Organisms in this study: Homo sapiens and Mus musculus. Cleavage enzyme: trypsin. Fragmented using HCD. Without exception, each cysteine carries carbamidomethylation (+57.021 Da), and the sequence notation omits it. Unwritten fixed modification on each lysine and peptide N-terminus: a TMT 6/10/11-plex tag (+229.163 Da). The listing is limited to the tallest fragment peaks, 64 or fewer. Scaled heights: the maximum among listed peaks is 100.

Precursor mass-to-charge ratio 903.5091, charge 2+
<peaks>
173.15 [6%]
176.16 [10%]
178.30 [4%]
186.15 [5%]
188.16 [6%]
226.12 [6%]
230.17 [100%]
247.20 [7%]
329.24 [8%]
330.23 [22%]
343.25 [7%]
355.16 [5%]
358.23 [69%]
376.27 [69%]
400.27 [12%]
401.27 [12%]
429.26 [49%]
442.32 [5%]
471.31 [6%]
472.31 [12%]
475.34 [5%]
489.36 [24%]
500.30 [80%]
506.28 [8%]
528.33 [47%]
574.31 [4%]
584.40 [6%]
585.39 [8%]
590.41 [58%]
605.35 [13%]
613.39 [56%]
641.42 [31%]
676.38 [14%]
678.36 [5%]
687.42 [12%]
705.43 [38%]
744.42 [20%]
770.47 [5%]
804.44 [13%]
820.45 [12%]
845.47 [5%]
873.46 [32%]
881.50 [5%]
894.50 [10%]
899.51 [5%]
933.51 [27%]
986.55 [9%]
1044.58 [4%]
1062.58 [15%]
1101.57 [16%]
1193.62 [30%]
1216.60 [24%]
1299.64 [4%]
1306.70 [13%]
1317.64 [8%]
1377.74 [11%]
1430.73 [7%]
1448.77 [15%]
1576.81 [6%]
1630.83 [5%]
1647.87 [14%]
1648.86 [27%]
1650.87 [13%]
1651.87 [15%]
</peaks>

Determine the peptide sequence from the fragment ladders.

The precursor has m/z 903.5091 and charge 2+, which gives a neutral mass of 1805.004 Da.

y ladder, read from the C-terminal end, beginning with water plus a proton (19.018):
y1 376.27: +357.25 = K(+229.16)
y2 489.36: +113.09 = L/I
y3 590.41: +101.05 = T
y4 705.43: +115.02 = D
y5 820.45: +115.02 = D
y7 1062.58: +242.13 = possibly E + L/I
y8 1193.62: +131.04 = M
y9 1306.70: +113.08 = L/I
y10 1377.74: +71.04 = A
y11 1448.77: +71.03 = A
MH+ - last y ion: 357.24 = Q with the terminal +229.16

Series: b; read from: N-terminus; start: a proton (1.007):
b1 358.23: +357.22 = Q with the terminal +229.16
b2 429.26: +71.03 = A
b3 500.30: +71.04 = A
b4 613.39: +113.09 = L/I
b5 744.42: +131.03 = M
b6 873.46: +129.04 = E
b7 986.55: +113.09 = L/I
b8 1101.57: +115.02 = D
b9 1216.60: +115.03 = D
b10 1317.64: +101.04 = T
b11 1430.73: +113.09 = L/I
From the last b ion to the whole peptide (MH+ - H2O): 357.27 = K(+229.16)

With a calculated mass of 1805.001 Da, QAAIMELDDTLK is the matched peptide. Caveat: nothing in these steps tells L from I.

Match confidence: almost certain
Interpreted peaks:
m/z 230.17: cleaved tag
m/z 500.30: b3
m/z 376.27: y1
m/z 358.23: b1
m/z 590.41: y3
m/z 613.39: b4
m/z 429.26: b2
m/z 705.43: y4
m/z 873.46: b6
m/z 1193.62: y8
m/z 489.36: y2
m/z 1216.60: b9
m/z 330.23: a1
m/z 744.42: b5
m/z 1101.57: b8
m/z 1448.77: y11
m/z 1062.58: y7
m/z 1306.70: y9
m/z 687.42: y4-H2O
m/z 820.45: y5
m/z 472.31: a3
m/z 401.27: a2
m/z 1377.74: y10
m/z 894.50: parent-H2O^2
m/z 986.55: b7
m/z 585.39: a4
m/z 1317.64: b10
m/z 1430.73: b11
m/z 845.47: a6
m/z 1299.64: b10-H2O
m/z 1044.58: y7-H2O